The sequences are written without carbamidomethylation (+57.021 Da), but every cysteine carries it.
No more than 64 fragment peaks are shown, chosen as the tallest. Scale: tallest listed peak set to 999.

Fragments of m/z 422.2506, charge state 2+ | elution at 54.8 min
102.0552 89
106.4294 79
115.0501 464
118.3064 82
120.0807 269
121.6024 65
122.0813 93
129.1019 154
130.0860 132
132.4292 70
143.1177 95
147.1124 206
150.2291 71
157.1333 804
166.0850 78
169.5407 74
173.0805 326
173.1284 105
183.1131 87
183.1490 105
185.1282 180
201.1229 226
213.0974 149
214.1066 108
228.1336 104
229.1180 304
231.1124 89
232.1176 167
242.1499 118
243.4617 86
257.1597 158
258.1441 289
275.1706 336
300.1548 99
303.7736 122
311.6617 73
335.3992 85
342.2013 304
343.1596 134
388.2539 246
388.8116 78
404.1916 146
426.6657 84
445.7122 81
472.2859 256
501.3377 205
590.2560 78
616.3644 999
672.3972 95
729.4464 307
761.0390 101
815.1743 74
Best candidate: NLDLLQK
Conf.: 0.45
Other contenders: NLDLQLK [0.30]
The order of two neighbouring residues is in doubt.
Matched peaks for the leading candidate: 129.1019 = y1-H2O | 130.0860 = y1-NH3 | 147.1124 = y1 | 228.1336 = b2 | 257.1597 = y2-H2O | 258.1441 = y2-NH3 | 275.1706 = y2 | 342.2013 = int. LDL | 343.1596 = b3 | 388.2539 = y3 | 501.3377 = y4 | 616.3644 = y5 | 729.4464 = y6

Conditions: The sample was sourced from Actinia fragacea. The peptides result from digestion with trypsin. These spectra were measured on Q Exactive HF.